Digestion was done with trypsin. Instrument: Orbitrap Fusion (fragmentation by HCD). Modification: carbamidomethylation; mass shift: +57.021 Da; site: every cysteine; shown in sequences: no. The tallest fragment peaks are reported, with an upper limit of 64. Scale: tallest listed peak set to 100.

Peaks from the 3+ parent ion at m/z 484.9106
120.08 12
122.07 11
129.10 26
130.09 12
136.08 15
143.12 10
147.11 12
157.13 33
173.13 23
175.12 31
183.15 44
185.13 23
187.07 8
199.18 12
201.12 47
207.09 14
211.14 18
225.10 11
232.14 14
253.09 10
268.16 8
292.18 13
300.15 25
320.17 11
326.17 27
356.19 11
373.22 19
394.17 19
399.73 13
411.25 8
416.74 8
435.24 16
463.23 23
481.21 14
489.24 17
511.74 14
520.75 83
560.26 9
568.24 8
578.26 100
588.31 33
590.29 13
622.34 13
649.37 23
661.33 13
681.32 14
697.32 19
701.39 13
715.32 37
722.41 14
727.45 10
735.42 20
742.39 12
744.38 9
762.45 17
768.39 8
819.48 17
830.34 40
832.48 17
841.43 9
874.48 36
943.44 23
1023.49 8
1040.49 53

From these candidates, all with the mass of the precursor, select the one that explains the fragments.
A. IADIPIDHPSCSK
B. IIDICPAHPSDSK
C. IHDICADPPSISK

A: IADIPIDHPSCSK.

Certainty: near certain
Peak identities: 578.26 y5 | 520.75 y9++ | 1040.49 y9 | 830.34 y7 | 715.32 y6 | 157.13 a2 | 326.17 internal-DIP | 129.10 y1-H2O | 300.15 b3 | 185.13 b2 | 943.44 y8 | 463.23 internal-PIDH | 697.32 y6-H2O | 394.17 y3 | 481.21 y4 | 511.74 y9-H2O++ | 130.09 y1-NH3 | 147.11 y1